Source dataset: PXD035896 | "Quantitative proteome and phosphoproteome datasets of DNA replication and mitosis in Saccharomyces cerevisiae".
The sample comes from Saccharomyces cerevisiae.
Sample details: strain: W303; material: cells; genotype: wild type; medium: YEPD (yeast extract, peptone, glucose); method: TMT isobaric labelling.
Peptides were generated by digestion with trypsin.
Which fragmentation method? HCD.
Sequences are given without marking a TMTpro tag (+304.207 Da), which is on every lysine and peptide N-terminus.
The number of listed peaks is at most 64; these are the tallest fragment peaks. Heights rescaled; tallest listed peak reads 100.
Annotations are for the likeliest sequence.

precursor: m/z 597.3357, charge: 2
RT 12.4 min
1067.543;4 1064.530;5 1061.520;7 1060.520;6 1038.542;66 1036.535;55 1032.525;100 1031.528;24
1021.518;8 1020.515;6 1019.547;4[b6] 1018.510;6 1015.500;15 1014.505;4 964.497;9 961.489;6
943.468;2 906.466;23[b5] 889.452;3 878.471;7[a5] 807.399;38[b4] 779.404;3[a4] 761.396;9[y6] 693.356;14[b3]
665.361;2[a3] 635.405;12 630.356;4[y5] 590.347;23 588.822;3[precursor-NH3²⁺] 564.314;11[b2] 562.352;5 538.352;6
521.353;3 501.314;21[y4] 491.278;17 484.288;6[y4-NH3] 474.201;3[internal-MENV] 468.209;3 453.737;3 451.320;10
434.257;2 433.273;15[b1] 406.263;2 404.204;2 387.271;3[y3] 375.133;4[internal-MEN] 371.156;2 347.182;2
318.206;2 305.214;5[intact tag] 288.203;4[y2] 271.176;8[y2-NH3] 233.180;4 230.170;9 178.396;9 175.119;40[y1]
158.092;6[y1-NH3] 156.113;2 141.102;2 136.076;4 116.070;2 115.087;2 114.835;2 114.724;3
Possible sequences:
1. QMENVLR [almost certain]
Modifications: only the fixed ones
Elemental formula: C44[13C]7H89N13[15N]2O15S
Calculated mass: 1192.6559 Da
Precursor error: +0.8 ppm
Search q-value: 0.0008
Neutral mass: 1192.657 Da
Order taken from the database: none